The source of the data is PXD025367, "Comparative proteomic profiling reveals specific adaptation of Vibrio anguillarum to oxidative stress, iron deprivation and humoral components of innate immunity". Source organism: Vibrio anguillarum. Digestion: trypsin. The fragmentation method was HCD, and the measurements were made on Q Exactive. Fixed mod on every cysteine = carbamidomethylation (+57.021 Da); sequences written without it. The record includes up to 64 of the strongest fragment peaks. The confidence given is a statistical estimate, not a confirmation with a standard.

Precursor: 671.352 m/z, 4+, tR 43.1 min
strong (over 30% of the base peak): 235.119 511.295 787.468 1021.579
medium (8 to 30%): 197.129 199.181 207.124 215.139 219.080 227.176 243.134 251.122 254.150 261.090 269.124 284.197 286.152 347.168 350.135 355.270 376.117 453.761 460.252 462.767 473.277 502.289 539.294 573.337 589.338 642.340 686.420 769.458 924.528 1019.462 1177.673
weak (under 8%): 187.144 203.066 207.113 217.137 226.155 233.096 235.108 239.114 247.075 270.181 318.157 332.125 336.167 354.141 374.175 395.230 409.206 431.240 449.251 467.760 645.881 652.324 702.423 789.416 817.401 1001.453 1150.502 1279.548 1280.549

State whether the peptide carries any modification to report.
No reportable modification.

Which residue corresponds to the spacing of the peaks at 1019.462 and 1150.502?
The spacing of 131.040 matches methionine (M), whose residue mass is 131.040.

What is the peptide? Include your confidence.
ERPGVMFSDMELIGVPHTIIIGDR (secure, 99%)

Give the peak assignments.
mz,ion
347.168,y(3)
460.252,y(4)
573.337,y(5)
686.420,y(6)
787.468,y(7)
924.528,y(8)
462.767,y(8)++
1021.579,y(9)
511.295,y(9)++
1177.673,y(11)
589.338,y(11)++
645.881,y(12)++
702.423,y(13)++
286.152,b(2)
539.294,b(5)
817.401,b(7)
409.206,b(7)++
1019.462,b(9)
1150.502,b(10)
1279.548,b(11)
769.458,y(7)-H2O
453.761,y(8)-H2O++
502.289,y(9)-H2O++
269.124,b(2)-NH3
652.324,b(6)-H2O
1001.453,b(9)-H2O
187.144,int(TI-CO)
197.129,int(VP)
199.181,int(LI-CO)
203.066,int(SD)
207.113,int(FS-CO)
207.124,int(PH-CO)
215.139,int(TI)
219.080,int(DM-CO)
227.176,int(LI)
233.096,int(ME-CO)
235.108,int(FS)
235.119,int(PH)
239.114,int(HT)
243.134,int(EL)
247.075,int(DM)
254.150,int(PGV)
261.090,int(ME)
270.181,int(IGV)
284.197,int(LIG)
318.157,int(PHT-H2O)
332.125,int(FSD-H2O)
336.167,int(PHT)
350.135,int(FSD)
374.175,int(MEL)
376.117,int(DME)
449.251,int(PHTI)
1280.549,b(11) isotope

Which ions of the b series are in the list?
b2, b5, b7, b9, b10 and b11.

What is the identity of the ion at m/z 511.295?
You are looking at y(9)++ at m/z 511.295, which corresponds to the last 9 residues (PHTIIIGDR), charge 2+.

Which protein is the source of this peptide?
Proline--tRNA ligase (proS, A0AAW4B932), residues 514 to 537.

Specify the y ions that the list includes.
y3, y4, y5, y6, y7, y8, y9, y11, y12 and y13.